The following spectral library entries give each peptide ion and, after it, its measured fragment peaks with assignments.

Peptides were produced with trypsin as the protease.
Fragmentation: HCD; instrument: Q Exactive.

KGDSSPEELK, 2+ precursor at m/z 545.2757
101.108;1 [a1] 102.055;1 [immonium E] 128.826;1 129.103;12 [y1-H2O] 130.087;4 [y1-NH3]
133.044;1 147.113;9 [y1] 157.097;1 173.129;1 175.119;5
201.124;4 213.159;1 226.155;4 242.151;2 244.166;32
257.162;3 260.198;5 [y2] 301.150;1 [b3] 302.172;2 327.203;1
333.178;3 345.214;6 356.147;1 359.240;2 371.229;2 [y3-H2O]
498.304;2 501.240;1 501.305;1 515.331;100 527.330;38
536.267;1 [prec-H2O(2+)] 536.762;5 [prec-NH3(2+)] 586.319;1 615.338;3 [y5] 701.306;2 [b7]
789.397;2 [y7] 830.356;5 [b8] 904.421;4 [y8] 915.435;1 943.436;3 [b9]
961.450;8 [y9]
Conf.: almost certain, 99%

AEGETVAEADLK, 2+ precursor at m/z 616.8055
101.071;14 102.056;42 [immonium E] 104.054;24 110.072;11 120.081;38
129.066;8 129.103;25 [y1-H2O] 130.087;12 [y1-NH3] 147.113;24 [y1] 155.082;25
159.077;11 [internal EG-CO] 173.092;100 [a2] 173.129;9 [internal TV-CO] 175.119;21 187.071;27 [internal EG]
200.104;5 201.087;84 [b2] 201.124;11 [internal TV] 213.087;9 [internal ET-H2O] 215.140;11
231.097;5 [internal ET] 241.081;7 243.135;14 258.110;47 [b3] 260.106;15
260.197;33 [y2] 270.109;12 [internal GET-H2O] 288.119;12 [internal GET] 298.104;9 [internal EGE-H2O] 300.158;19 [internal VAE]
316.115;12 [internal EGE] 341.147;5 359.160;13 [a4] 369.139;5 [b4-H2O] 372.121;14
375.226;8 [y3] 376.194;5 387.149;17 [b4] 389.151;12 399.150;9
422.205;5 429.198;24 [internal EADL] 446.260;23 [y4] 470.195;8 [b5-H2O] 488.212;9
502.340;18 505.239;33 575.305;21 [y5] 587.272;10 [b6] 604.307;32
629.227;5 646.342;75 [y6] 660.382;17 715.357;5 733.354;28
745.409;33 [y7] 755.333;9 833.378;17 844.385;12 846.458;63 [y8]
861.412;9 975.492;10 [y9] 1014.520;8 [y10-H2O] 1032.523;79 [y10]
Conf.: almost certain, 99%

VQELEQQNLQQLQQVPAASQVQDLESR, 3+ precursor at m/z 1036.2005
101.071;4 [immonium Q] 115.170;5 144.509;4 169.097;3 [internal PA] 200.139;2 [a2]
228.135;10 [b2] 239.116;3 240.098;5 240.135;3 [internal PAA] 242.151;5 [internal LQ]
257.124;8 [internal QQ] 262.151;5 [y2] 301.509;4 339.165;3 [b3-H2O] 356.194;4 [internal QNL]
357.177;10 [b3] 370.209;8 [internal LQQ] 408.271;3 467.225;2 470.259;6 [b4]
480.260;2 484.253;3 [internal QQNL] 498.272;2 504.276;6 [y4] 599.306;5 [b5]
612.311;5 619.313;3 [y5] 629.324;4 650.828;25 [y12(2+)] 708.370;2
725.398;5 726.388;4 727.370;4 [b6] 743.400;2 747.364;8 [y6]
843.004;4 846.430;7 [y7] 848.432;3 853.453;4 854.438;7
855.425;7 [b7] 964.491;2 969.472;4 [b8] 974.482;2 [y8] 995.441;4
1018.578;3 1061.527;12 [y9] 1065.528;4 [b9-NH3] 1082.553;8 [b9] 1094.517;3
1132.557;7 [y10] 1203.590;4 [y11] 1210.609;5 [b10] 1283.641;2 [y12-NH3] 1300.651;100 [y12]
1338.666;6 [b11] 1393.718;4 1399.706;7 [y13] 1400.733;6 1451.764;5 [b12]
1502.686;3 1503.687;4 1527.772;2 [y14] 1806.946;3 [b15]
Conf.: almost certain, 99%

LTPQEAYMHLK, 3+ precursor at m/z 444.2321
101.072;8 [immonium Q] 104.053;9 [immonium M] 110.072;58 [immonium H] 115.087;26 120.081;9
125.108;18 129.103;96 [y1-H2O] 130.087;20 [y1-NH3] 136.076;41 [immonium Y] 142.123;62
147.113;35 [y1] 152.107;30 157.098;22 157.134;7 169.134;17
175.120;7 181.097;9 187.144;100 [a2] 198.124;21 [internal PQ-CO] 199.131;4 [y3(2+)]
209.091;12 215.139;55 [b2] 223.155;10 [internal HL-CO] 226.119;59 [internal PQ] 244.166;8
251.150;24 [internal HL] 260.197;29 [y2] 269.106;7 [internal MH] 314.675;7 355.162;23 [internal PQE]
359.028;20 367.180;8 372.855;36 [y9(3+)] 381.704;4 [y6(2+)] 382.194;9 [internal MHL]
387.223;19 397.256;27 [y3] 426.198;20 [internal PQEA] 429.184;21 432.172;8 [internal YMH]
437.219;6 [y7-H2O(2+)] 501.246;19 [y8-H2O(2+)] 501.744;32 [y8-NH3(2+)] 528.298;24 [y4] 541.261;18
558.780;51 [y9(2+)] 560.320;7 589.264;10 [internal PQEAY] 628.348;14 632.249;8
636.381;6 661.366;11 691.359;21 [y5] 714.392;6 720.304;12 [internal PQEAYM]
732.405;47 743.292;6 745.337;8 762.398;21 [y6] 857.361;10
873.415;11 891.440;52 [y7] 1002.480;16 [y8-NH3] 1019.499;25 [y8]
Conf.: almost certain, 99%

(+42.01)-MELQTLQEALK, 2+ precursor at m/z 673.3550
101.071;14 [immonium Q] 102.056;53 [immonium E] 104.053;26 [immonium M] 120.081;54 129.103;16 [y1-H2O]
130.087;17 [y1-NH3] 136.076;19 143.118;11 146.064;36 [a1] 147.113;32 [y1]
159.077;15 159.092;20 169.098;10 173.129;9 174.059;81 [b1]
175.119;27 187.144;13 [internal TL-CO] 197.129;13 [internal TL-H2O] 201.124;22 203.067;10
215.139;24 [internal TL] 225.123;12 [internal EL-H2O] 229.119;34 242.150;21 [internal LQ] 243.133;13 [internal EL]
244.093;9 251.122;14 258.110;10 [internal QE] 260.197;13 [y2] 268.167;10
303.101;100 [b2] 329.147;10 [internal QEA] 331.234;15 [y3] 353.183;9 376.188;14
377.190;18 416.185;21 [b3] 434.218;10 454.236;9 456.762;12 [y8-H2O(2+)]
460.277;23 [y4] 505.256;28 541.241;11 571.313;11 [y5-NH3] 588.337;28 [y5]
601.370;11 627.282;12 [b5-H2O] 634.299;43 645.281;9 653.361;18
701.423;32 [y6] 747.386;9 752.431;9 802.469;74 [y7] 804.402;27
875.444;15 895.493;10 902.503;18 903.329;11 912.525;14 [y8-H2O]
913.504;33 [y8-NH3] 930.525;48 [y8] 990.470;23 1043.612;19 [y9]
Conf.: almost certain, 99%

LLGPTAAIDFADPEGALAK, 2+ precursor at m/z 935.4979
101.072;8 110.072;15 120.081;24 [immonium F] 129.103;17 [y1-H2O] 130.087;10 [y1-NH3]
136.076;18 147.113;17 [y1] 155.081;8 [internal GP] 159.092;7 171.113;8 [internal LG]
175.120;9 181.097;7 [internal PT-H2O] 185.129;6 [internal AI] 187.144;7 197.128;7
199.108;11 [internal PT] 199.181;19 [a2] 200.140;8 [y2-H2O] 215.139;9 218.150;9 [y2]
227.102;7 [internal PE] 227.176;9 [b2] 228.135;9 238.119;16 [internal GPT-H2O] 252.135;7 [internal PTA-H2O]
256.129;14 [internal GPT] 258.145;7 270.145;8 [internal PTA] 283.142;7 309.157;12
327.168;11 [internal GPTA] 331.235;8 [y3] 341.183;18 [internal PTAA] 351.204;6 380.194;13
398.203;14 422.243;8 431.264;10 440.254;13 459.294;13 [y5]
483.296;9 493.279;11 511.289;22 539.279;6 544.348;8
553.341;7 [b6] 596.384;7 606.367;7 [b7-H2O] 624.375;13 [b7] 685.389;100 [y7]
793.904;6 [y16(2+)] 800.418;18 [y8] 801.404;6 828.498;19 871.456;19 [y9]
916.405;9 927.566;11 1018.524;25 [y10] 1133.551;55 [y11] 1156.681;9
1246.633;41 [y12] 1317.672;35 [y13] 1388.709;14 [y14] 1643.828;6 [y17]
Conf.: almost certain, 99%